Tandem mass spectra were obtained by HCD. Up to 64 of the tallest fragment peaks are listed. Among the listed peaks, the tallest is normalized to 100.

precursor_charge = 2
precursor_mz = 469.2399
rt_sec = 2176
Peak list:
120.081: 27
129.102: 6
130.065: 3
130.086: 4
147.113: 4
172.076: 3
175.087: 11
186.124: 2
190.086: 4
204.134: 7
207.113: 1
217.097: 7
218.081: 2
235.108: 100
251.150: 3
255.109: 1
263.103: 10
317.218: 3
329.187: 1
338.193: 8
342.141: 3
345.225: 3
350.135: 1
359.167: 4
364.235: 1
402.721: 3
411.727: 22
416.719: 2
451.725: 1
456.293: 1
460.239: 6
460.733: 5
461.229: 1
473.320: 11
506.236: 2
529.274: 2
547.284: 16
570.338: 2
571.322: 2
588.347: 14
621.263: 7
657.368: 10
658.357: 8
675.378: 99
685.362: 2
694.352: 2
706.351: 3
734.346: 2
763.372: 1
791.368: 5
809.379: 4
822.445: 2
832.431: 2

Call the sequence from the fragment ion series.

The neutral mass is 936.465 Da for the 2+ precursor at m/z 469.2399.

In the y series, reading runs from the C-terminus and begins at water plus a proton (19.018):
y1 147.113: +128.095 = K
y2 204.134: +57.021 = G
y3 317.218: +113.084 = L/I
y4 473.320: +156.102 = R
y5 588.347: +115.027 = D
y6 675.378: +87.031 = S
y7 822.445: +147.067 = F
Gap between the last y ion and the whole peptide (MH+): 115.03 = D

b series (read from the N-terminus; start 1.007, a proton):
b2 263.103: +262.096 = a gap consistent with D + F, or M + M
b3 350.135: +87.032 = S
b5 621.263: +271.128 = a gap consistent with D + R
b6 734.346: +113.083 = L/I
b7 791.368: +57.022 = G
Remaining mass between the last b ion and MH+ - H2O: 128.09 = K

So the match is DFSDRIGK, and its mass works out to 936.466 Da. The ladders do not distinguish L from I.

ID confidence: very high, 99%
Peaks accounted for:
| m/z | ion |
|---|---|
| 120.081 | imm(F) |
| 129.102 | y(1)-H2O |
| 130.086 | y(1)-NH3 |
| 147.113 | y(1) |
| 186.124 | y(2)-H2O |
| 204.134 | y(2) |
| 235.108 | a(2) |
| 263.103 | b(2) |
| 317.218 | y(3) |
| 329.187 | y(6)-H2O^2+ |
| 338.193 | y(6)^2+ |
| 350.135 | b(3) |
| 359.167 | b(6)-NH3^2+ |
| 402.721 | y(7)-H2O^2+ |
| 411.727 | y(7)^2+ |
| 456.293 | y(4)-NH3 |
| 460.239 | parent-H2O^2+ |
| 473.320 | y(4) |
| 506.236 | int(FSDR) |
| 570.338 | y(5)-H2O |
| 571.322 | y(5)-NH3 |
| 588.347 | y(5) |
| 621.263 | b(5) |
| 657.368 | y(6)-H2O |
| 658.357 | y(6)-NH3 |
| 675.378 | y(6) |
| 706.351 | a(6) |
| 734.346 | b(6) |
| 763.372 | a(7) |
| 791.368 | b(7) |
| 822.445 | y(7) |